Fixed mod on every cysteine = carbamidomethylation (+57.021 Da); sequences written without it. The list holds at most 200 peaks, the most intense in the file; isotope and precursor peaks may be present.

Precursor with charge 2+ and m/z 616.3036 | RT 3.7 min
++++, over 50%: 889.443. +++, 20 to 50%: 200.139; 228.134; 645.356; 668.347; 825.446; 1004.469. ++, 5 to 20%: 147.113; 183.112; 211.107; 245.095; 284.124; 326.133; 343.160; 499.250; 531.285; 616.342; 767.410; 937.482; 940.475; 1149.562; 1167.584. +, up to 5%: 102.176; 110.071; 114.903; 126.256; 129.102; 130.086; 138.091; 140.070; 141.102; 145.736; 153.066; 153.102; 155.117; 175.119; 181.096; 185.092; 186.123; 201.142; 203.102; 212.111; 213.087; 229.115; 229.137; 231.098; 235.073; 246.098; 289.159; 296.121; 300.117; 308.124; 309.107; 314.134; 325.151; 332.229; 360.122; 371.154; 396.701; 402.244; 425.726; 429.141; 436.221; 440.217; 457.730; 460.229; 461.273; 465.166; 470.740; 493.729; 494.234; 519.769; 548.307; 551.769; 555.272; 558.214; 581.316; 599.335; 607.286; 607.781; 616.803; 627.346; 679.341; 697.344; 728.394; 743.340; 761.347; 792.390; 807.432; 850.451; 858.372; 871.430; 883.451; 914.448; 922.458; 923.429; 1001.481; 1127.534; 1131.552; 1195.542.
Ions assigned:
147.113 y_1
332.229 y_3
461.273 y_4
548.307 y_5
645.356 y_6
792.390 y_7
396.701 y_7++
889.443 y_8
1004.469 y_9
228.134 b_2
343.160 b_3
440.217 b_4
129.102 y_1-H2O
130.086 y_1-NH3
627.346 y_6-H2O
728.394 y_7-CH4SO
825.446 y_8-CH4SO
871.430 y_8-H2O
436.221 y_8-H2O++
940.475 y_9-CH4SO
493.729 y_9-H2O++
211.107 b_2-NH3
325.151 b_3-H2O
326.133 b_3-NH3
200.139 a_2
185.092 internal PS
186.123 internal GK
213.087 internal DP
245.095 internal PM[+15.9949]
296.121 internal PSE-H2O
314.134 internal PSE
360.122 internal DPM[+15.9949]
371.154 internal PSEG
499.250 internal PSEGK
201.142 a_2 isotope
212.111 b_2-NH3 isotope
229.137 b_2 isotope
246.098 internal PM[+15.9949] isotope
Candidate peptides:
1. NLDPM[+15.9949]PSEGKK - 99%
PTMs: oxidation on M5
Chemical formula: C51H86N14O19S
Monoisotopic mass: 1230.5914 Da
Precursor mass error: +1.0 ppm
Explained intensity: 68%
Backbone bonds with an ion: 8 of 10
Observed mass: 1230.593 Da
Stretches of unproven order: N1-L2, G9-K10

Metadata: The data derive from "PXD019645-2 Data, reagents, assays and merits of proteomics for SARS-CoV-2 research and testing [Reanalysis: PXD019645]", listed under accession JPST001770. The peptides result from digestion with trypsin. MS instrument: Orbitrap Fusion Lumos.